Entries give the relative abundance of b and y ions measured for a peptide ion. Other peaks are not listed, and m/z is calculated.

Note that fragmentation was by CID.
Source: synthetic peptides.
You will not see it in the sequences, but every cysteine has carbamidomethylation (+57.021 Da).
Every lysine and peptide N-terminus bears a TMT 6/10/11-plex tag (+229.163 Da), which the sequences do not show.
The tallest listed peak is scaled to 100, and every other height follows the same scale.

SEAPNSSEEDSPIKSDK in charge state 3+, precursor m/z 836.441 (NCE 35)
317.202 2 b1
376.276 29 y1
446.245 15 b2
468.300 5 y4++
491.303 3 y2
517.282 16 b3
573.368 2 y6++
578.335 10 y3
614.335 4 b4
616.884 100 y7++
674.398 15 y8++
728.378 6 b5
738.919 8 y9++
803.440 20 y10++
815.410 24 b6
846.956 2 y11++
890.472 2 y12++
902.442 6 b7
935.593 5 y4
947.494 3 y13++
965.494 10 b14++
1009.010 3 b15++
1031.484 3 b8
1031.539 25 y15++
1048.677 3 y5
1066.523 50 b16++
1096.060 2 y16++
1145.729 6 y6
1160.527 9 b9
1232.761 4 y7
1275.554 45 b10
1347.788 2 y8
1362.586 5 b11
1572.723 1 b13

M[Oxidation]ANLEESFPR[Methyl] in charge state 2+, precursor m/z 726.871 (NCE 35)
286.187 17 y2
377.206 36 b1
433.256 5 y3
448.243 6 b2
503.254 5 y8++
520.288 100 y4
562.286 12 b3
649.330 63 y5
675.370 12 b4
778.373 17 y6
804.412 41 b5
891.457 13 y7
933.455 67 b6
1005.500 20 y8
1020.487 13 b7
1076.537 43 y9
1167.555 41 b8
1264.608 9 b9

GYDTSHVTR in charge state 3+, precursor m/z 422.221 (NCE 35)
175.119 9 y1
256.651 86 y4++
276.167 30 y2
287.192 2 b1
300.167 18 y5++
350.690 100 y6++
375.235 79 y3
408.204 12 y7++
445.714 27 b6++
450.255 7 b2
489.736 2 y8++
495.248 11 b7++
512.294 44 y4
545.772 17 b8++
565.282 94 b3
599.326 11 y5
666.330 17 b4
700.374 2 y6
753.362 28 b5

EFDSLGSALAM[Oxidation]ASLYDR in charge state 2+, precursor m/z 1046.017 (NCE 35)
621.308 100 b3
708.340 11 b4
821.424 22 b5
878.446 22 b6
942.435 11 y8
965.478 11 b7
1149.599 22 b9
1220.636 11 b10
1270.610 11 y12
1470.726 44 y14
1916.915 11 b16

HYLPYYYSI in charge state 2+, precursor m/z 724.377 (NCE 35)
219.134 2 y2
367.229 2 b1
370.718 3 b4++
382.197 7 y3
452.250 29 b5++
530.292 6 b2
533.782 100 b6++
545.261 7 y4
615.313 69 b7++
643.377 86 b3
658.829 39 b8++
708.324 1 y5
740.429 1 b4
805.377 43 y6
903.493 31 b5
918.461 3 y7
1066.556 45 b6
1081.524 1 y8
1229.619 9 b7

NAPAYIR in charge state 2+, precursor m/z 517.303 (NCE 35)
175.119 29 y1
288.203 4 y2
344.213 27 b1
415.250 36 b2
451.266 5 y3
522.303 1 y4
583.340 54 b4
619.356 43 y5
690.393 30 y6
746.403 100 b5
859.488 43 b6

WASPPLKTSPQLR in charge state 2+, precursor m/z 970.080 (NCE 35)
416.262 28 y3
487.287 31 b2
513.314 9 y4
529.830 5 y7++
574.319 48 b3
600.346 8 y5
619.887 2 b7++
634.898 6 y9++
670.411 2 b8++
671.371 1 b4
683.424 50 y10++
701.394 12 y6
713.927 6 b9++
726.940 17 y11++
762.459 12 y12++
826.482 11 b11++
881.508 5 b6
883.024 12 b12++
1058.652 8 y7
1171.736 2 y8
1238.766 10 b7
1268.789 17 y9
1339.814 5 b8
1365.842 100 y10
1426.846 6 b9
1452.874 36 y11
1523.911 32 y12
1651.957 2 b11
1765.041 8 b12

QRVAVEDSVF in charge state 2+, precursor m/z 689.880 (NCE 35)
392.256 2 b5++
456.777 13 b6++
514.330 100 b2
557.806 60 b8++
596.256 2 y5
607.341 62 b9++
613.398 1 b3
766.362 4 y7
783.504 3 b5
865.430 3 y8
912.546 3 b6
1021.531 1 y9
1027.573 3 b7
1114.605 7 b8
1213.674 3 b9

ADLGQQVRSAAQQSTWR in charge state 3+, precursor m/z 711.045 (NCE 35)
301.207 6 b1
361.198 3 y2
416.234 40 b2
462.246 3 y3
529.318 10 b3
549.278 14 y4
586.340 11 b4
592.833 3 b9++
595.805 6 y10++
628.351 7 b10++
645.339 4 y11++
663.870 11 b11++
677.337 7 y5
714.398 6 b5
727.899 7 b12++
773.398 3 y13++
791.929 17 b13++
801.908 4 y14++
805.395 7 y6
835.445 13 b14++
842.457 10 b6
858.450 100 y15++
876.432 19 y7
885.968 16 b15++
915.964 9 y16++
941.525 6 b7
947.469 13 y8
979.008 10 b16++
1034.501 14 y9

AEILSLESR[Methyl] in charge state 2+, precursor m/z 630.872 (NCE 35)
189.135 14 y1
276.167 72 y2
301.207 19 b1
303.166 1 y5++
359.708 8 y6++
405.209 2 y3
416.250 1 y7++
430.250 38 b2
518.293 6 y4
543.334 22 b3
605.325 12 y5
656.418 22 b4
718.409 17 y6
743.450 20 b5
831.493 32 y7
856.534 18 b6
960.536 15 y8
985.577 100 b7
1072.609 38 b8

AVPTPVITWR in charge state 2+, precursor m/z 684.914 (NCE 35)
301.207 41 b1
361.198 1 y2
400.276 48 b2
462.246 2 y3
575.330 3 y4
598.376 7 b4
771.451 6 y6
794.497 12 b6
872.499 2 y7
907.581 10 b7
969.552 100 y8
1008.629 6 b8
1068.620 15 y9
1194.708 3 b9

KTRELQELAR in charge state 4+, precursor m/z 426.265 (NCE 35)
175.119 24 y1
246.156 13 y2
282.197 11 b3+++
294.218 8 b1++
325.211 21 b4+++
344.742 11 b2++
359.240 37 y3
362.906 8 b5+++
365.216 3 y6++
405.592 39 b6+++
448.606 100 b7+++
486.301 45 b8+++
488.283 45 y4
507.788 3 y8++
509.980 92 b9+++
543.855 24 b5++
558.312 8 y9++
607.885 8 b6++
616.341 13 y5
672.406 26 b7++
729.425 26 y6

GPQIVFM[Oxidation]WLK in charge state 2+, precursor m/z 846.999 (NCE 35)
287.192 11 b1
376.276 58 y1
384.244 2 b2
489.360 35 y2
512.303 28 b3
625.387 80 b4
675.439 44 y3
703.907 11 y9++
724.456 100 b5
822.474 15 y4
871.524 44 b6
969.543 42 y5
1018.559 23 b7
1068.611 34 y6
1181.695 12 y7
1204.639 19 b8
1317.723 34 b9
1406.807 13 y9